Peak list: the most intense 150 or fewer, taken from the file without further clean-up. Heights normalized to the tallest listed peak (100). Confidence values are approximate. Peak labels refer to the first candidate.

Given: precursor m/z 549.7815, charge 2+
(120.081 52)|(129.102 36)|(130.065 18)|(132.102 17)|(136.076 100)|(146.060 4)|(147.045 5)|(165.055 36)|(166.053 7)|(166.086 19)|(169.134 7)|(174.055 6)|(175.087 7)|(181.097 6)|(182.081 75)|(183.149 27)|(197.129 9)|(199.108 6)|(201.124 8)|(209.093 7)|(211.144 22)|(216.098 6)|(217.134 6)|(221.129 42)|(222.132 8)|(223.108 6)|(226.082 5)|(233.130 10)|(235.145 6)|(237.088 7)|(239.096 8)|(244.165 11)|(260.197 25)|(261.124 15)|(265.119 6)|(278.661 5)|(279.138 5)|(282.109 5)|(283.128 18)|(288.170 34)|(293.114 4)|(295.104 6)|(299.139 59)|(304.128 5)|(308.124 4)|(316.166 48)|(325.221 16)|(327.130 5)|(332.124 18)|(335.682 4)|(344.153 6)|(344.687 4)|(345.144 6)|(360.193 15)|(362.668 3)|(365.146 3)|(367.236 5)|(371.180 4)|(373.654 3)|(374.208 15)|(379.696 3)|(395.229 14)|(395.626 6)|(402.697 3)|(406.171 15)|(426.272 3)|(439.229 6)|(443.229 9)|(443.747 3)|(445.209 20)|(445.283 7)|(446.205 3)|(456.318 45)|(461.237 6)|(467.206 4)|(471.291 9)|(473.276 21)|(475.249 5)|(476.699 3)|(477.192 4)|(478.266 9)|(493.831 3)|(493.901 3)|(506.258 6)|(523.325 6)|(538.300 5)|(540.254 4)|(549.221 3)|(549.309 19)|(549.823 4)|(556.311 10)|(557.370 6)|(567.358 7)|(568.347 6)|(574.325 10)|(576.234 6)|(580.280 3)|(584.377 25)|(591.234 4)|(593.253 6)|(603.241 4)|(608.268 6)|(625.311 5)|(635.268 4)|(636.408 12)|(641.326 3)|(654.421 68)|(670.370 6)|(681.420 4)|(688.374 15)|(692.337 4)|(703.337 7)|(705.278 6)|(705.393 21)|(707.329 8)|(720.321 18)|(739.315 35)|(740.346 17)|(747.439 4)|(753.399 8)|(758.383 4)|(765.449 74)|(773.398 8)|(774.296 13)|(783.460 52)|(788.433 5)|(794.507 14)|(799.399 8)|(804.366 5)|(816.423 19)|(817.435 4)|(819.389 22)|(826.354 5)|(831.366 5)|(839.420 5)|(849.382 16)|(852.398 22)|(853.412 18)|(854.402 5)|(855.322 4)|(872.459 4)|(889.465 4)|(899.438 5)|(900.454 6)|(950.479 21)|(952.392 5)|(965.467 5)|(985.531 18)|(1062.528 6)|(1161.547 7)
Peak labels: 136.076 Y immonium | 182.081 y1+ | 183.149 a2+ | 211.144 b2+ | 265.119 y2-H2O+ | 283.128 y2+ | 360.193 internal-PYV | 374.208 b3+ | 445.283 a4+ | 461.237 internal-PYVT | 473.276 b4+ | 556.311 b5-H2O+ | 574.325 b5+ | 608.268 y5-H2O+ | 688.374 b6+ | 703.337 internal-PYVTNQ | 707.329 y6-H2O+ | 788.433 a7+ | 799.399 b7-NH3+ | 816.423 b7+ | 900.454 b8-NH3+
Peptide call: LPYVTNQTY, secure
Molecular formula: C51H75N11O16 | Share of listed intensity explained: 21% | Backbone bonds with an ion: 7 of 8 | Protein's organism: Homo sapiens | Measured neutral mass: 1097.548 Da | Order not shown by the fragments: L1-P2

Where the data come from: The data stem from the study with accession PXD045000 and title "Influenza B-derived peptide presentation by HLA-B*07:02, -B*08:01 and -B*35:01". The sample comes from Homo sapiens. Sample details: strain: C1R.B*35:01; material: B-lymphoblastoid cells; genotype: transfected with HLA-B*35:01; treatment: uninfected; extract: HLA class I peptides immunopurified with W6/32 antibody; fraction: pool 6. Peptides analyzed as is, no protease digest. Instrument | Q Exactive.